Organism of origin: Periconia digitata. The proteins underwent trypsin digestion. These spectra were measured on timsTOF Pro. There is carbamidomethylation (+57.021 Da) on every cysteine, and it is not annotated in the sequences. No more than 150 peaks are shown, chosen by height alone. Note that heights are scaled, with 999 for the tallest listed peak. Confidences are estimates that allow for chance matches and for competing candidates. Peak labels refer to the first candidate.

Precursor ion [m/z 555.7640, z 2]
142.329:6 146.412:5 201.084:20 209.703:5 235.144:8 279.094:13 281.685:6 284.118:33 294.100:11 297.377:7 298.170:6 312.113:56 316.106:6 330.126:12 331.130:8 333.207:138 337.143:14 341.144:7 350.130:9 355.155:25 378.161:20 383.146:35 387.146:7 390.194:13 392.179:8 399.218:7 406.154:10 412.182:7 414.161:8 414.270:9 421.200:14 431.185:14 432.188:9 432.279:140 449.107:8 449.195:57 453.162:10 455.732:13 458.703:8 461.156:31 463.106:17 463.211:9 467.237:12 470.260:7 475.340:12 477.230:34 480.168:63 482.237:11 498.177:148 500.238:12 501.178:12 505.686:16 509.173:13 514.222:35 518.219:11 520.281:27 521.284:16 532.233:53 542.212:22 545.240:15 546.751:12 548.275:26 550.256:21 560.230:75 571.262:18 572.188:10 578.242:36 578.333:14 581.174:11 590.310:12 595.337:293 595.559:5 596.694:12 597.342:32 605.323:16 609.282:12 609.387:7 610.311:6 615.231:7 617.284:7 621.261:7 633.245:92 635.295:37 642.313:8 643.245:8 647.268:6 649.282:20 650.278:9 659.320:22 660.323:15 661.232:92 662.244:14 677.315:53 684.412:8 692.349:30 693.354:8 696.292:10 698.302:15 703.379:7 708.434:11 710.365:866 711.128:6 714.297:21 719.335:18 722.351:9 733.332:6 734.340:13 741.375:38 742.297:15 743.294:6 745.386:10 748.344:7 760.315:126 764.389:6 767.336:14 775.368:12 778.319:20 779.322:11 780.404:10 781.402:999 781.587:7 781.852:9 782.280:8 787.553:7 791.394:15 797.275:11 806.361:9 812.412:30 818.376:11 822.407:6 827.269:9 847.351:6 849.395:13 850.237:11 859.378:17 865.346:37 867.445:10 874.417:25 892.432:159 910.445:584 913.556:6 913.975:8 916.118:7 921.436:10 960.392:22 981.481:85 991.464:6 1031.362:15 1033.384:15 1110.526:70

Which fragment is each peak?
  333.207 y3
  432.279 y4
  595.337 y5
  298.170 y5^2+
  710.365 y6
  781.402 y7
  910.445 y8
  981.481 y9
  201.084 b2
  330.126 b3
  778.319 b7
  414.270 y4-H2O
  692.349 y6-H2O
  892.432 y8-H2O
  482.237 y9-H2O^2+
  312.113 b3-H2O
  498.177 b5-H2O
  661.232 b6-H2O
  760.315 b7-H2O
  859.378 b8-H2O
  1110.526 prec
  279.094 internal DY
  350.130 internal ADY
  378.161 internal DYV
  387.146 internal AEAD
  477.230 internal DYVV
  693.354 y6-H2O 13C
  779.322 b7 13C

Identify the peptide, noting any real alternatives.
EAEADYVVSK (99%)